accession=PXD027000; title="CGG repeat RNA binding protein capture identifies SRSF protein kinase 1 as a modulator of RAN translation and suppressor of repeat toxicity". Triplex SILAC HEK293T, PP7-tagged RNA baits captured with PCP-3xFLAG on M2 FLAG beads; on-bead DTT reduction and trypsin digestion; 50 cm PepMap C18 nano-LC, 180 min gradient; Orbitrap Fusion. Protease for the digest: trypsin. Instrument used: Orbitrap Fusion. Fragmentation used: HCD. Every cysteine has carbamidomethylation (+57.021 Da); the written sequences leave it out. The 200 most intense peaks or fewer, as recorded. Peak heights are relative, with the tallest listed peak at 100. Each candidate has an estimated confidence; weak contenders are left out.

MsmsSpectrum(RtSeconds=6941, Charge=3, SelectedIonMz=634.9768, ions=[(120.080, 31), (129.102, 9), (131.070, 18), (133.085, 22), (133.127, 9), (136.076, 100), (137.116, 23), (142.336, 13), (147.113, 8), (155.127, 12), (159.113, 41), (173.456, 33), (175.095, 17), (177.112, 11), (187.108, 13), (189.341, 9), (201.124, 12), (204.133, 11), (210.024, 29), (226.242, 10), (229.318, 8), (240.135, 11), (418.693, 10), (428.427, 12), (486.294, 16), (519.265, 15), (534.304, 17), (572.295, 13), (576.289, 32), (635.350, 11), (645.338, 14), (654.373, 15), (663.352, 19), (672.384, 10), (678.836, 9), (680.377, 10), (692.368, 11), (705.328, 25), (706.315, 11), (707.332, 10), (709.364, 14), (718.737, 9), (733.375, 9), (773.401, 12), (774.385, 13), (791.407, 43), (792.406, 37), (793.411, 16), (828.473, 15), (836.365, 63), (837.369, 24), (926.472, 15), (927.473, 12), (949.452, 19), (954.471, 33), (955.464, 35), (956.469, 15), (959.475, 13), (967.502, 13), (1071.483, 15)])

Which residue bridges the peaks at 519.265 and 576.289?
That is a gap of 57.024, so it matches glycine (G) (residue mass 57.021).

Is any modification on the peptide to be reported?
Yes, a heavy SILAC label on K16.

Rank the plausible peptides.
HPVSLEQYLMEGSYNK(+8)
Chance of being right: 99%

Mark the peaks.
imm Y 136.076, y7 836.365, b7 791.407, internal VS-28 159.113, b7 M+1 792.406, b8 954.471, y5 576.289, y6 705.328, y7 M+1 837.369, y1-18 137.116, y8 949.452, b6 663.352, b5 534.304, b7 M+2 793.411, a8 926.472, y4 519.265, b6-18 645.338, b7-17 774.385, internal VS 187.108, y1 155.127, internal SL 201.124, b7-18 773.401, a8 M+1 927.473, a6 635.350, y7(2+) 418.693

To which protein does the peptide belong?
26S proteasome non-ATPase regulatory subunit 8 (PSMD8, P48556), residues 228 to 243.

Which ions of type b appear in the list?
b5, b6, b7 and b8.